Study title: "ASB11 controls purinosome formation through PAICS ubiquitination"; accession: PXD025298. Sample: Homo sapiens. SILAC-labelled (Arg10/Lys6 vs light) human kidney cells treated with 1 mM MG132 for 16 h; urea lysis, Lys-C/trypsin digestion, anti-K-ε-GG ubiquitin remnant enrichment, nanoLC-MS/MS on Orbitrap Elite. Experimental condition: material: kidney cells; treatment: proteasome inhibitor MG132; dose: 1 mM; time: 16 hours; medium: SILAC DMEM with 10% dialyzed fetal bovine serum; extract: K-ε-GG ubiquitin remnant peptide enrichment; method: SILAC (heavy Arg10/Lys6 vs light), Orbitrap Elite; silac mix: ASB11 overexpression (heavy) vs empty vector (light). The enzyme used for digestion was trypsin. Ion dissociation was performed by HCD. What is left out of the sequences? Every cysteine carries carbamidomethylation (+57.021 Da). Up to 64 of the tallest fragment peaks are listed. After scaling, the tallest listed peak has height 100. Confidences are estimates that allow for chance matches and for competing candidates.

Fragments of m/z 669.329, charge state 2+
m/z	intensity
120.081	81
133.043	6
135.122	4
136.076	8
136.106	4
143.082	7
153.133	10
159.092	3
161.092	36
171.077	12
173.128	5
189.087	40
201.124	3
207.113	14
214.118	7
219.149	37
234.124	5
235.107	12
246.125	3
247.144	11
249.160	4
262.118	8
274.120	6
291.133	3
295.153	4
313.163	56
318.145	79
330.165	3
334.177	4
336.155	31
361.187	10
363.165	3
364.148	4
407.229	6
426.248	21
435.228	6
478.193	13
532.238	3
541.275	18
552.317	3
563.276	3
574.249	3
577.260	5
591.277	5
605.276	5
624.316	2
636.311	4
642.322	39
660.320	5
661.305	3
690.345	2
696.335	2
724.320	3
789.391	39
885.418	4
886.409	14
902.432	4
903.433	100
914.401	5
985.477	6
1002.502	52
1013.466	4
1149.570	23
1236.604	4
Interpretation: TSFVNFTDICK[+6.0201], secure
Calculated mass: 1336.6429 Da
Share of listed intensity explained: 91%
Taxon: Homo sapiens
Observed mass: 1336.643 Da
Order not fixed by the main ion series: none
Peak labels: 120.08 imm F | 133.04 imm C(cam) | 135.12 y1-H2O | 136.11 y1-NH3 | 153.13 y1 | 161.09 a2 | 171.08 b2-H2O | 189.09 b2 | 207.11 internal SF-CO | 214.12 internal VN | 219.15 internal FV-CO | 234.12 internal NF-CO | 235.11 internal SF | 246.13 internal IC-CO | 247.14 internal FV | 262.12 internal NF | 274.12 internal IC | 295.15 y2-H2O | 313.16 y2 | 318.15 b3-H2O | 330.17 internal TDI | 334.18 internal SFV | 336.16 b3 | 361.19 internal FVN | 363.17 internal NFT | 364.15 internal FTD | 407.23 a4 | 426.25 y3 | 435.23 b4 | 478.19 internal NFTD | 532.24 b5-NH3 | 541.28 y4 | 624.32 y5-H2O | 642.32 y5 | 660.32 p-H2O(2+) | 696.34 b6 | 789.39 y6 | 885.42 y7-H2O | 886.41 y7-NH3 | 903.43 y7 | 985.48 y8-NH3 | 1002.50 y8 | 1149.57 y9 | 1236.60 y10